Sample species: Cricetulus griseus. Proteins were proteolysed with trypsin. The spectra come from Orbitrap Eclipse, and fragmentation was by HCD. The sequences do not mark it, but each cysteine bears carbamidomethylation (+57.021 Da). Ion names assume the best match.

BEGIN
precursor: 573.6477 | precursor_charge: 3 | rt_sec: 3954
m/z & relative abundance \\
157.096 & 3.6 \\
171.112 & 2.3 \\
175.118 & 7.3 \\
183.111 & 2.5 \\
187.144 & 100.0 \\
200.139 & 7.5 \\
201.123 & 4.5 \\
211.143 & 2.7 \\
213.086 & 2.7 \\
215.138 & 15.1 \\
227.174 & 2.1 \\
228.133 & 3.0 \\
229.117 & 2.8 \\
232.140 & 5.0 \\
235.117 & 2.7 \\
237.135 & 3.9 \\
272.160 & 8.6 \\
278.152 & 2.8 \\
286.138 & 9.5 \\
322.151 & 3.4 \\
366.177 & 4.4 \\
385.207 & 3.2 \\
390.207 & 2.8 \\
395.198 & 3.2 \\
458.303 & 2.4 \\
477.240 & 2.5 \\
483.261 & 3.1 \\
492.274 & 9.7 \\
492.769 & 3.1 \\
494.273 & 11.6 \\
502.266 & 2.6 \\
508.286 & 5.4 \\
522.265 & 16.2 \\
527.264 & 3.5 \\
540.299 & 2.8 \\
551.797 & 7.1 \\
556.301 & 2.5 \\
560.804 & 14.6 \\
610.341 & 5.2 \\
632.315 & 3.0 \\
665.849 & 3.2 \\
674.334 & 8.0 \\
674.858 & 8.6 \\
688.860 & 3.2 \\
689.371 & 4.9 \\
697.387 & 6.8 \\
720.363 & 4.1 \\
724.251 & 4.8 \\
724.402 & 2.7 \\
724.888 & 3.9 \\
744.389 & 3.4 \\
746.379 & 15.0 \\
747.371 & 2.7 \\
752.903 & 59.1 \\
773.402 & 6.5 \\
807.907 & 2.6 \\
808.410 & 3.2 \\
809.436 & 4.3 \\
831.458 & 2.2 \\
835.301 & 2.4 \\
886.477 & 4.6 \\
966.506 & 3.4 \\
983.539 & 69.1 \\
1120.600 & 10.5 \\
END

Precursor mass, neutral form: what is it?
Take the m/z, subtract 1.00728, multiply what remains by 3, and you get 1717.921 Da.

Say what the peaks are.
[(175.12, "y(1) +R"), (390.21, "y(3) +TN"), (527.26, "y(4) +H"), (674.33, "y(5) +F"), (773.40, "y(6) +V"), (983.54, "y(8) +PL"), (492.27, "y(8)²⁺"), (1120.60, "y(9) +H"), (560.80, "y(9)²⁺"), (610.34, "y(10)²⁺ +V"), (674.86, "y(11)²⁺ +E"), (483.26, "y(12)³⁺ +V"), (752.90, "y(13)²⁺ +G"), (215.14, "b(2) +TL"), (272.16, "b(3) +G"), (966.51, "y(8)-NH3"), (551.80, "y(9)-H2O²⁺"), (665.85, "y(11)-H2O²⁺"), (744.39, "y(13)-NH3²⁺"), (187.14, "a(2)"), (157.10, "int GV"), (171.11, "int LG"), (201.12, "int VE-CO"), (211.14, "int PL"), (229.12, "int VE"), (235.12, "int HP"), (237.14, "int VH"), (286.14, "int GVE"), (366.18, "int EVH"), (385.21, "int GVEV")]

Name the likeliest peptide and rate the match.
1. TLGVEVHPLVFHTNR	firm, 99%